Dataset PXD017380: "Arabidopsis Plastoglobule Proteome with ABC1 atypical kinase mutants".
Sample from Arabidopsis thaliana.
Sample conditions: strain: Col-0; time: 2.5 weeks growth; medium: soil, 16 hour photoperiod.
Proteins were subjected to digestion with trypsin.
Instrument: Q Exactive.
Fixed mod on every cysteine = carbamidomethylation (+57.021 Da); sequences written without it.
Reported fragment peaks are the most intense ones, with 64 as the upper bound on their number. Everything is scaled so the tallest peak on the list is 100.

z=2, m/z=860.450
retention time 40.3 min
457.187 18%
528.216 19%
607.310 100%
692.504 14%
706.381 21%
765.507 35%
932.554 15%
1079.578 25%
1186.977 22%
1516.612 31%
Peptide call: TPEEALM[Oxidation]ILVPEAYK
Confidence: 0.80
Also possible: TPEESLMILVPEAYK, probability 0.10
More than one peptide fits the precursor and some of the fragments.
Measured neutral mass: 1718.885 Da
Identified fragments (best match):
ion	m/z
b4	457.187
y5	607.310
y6	706.381
y8	932.554
y9	1079.578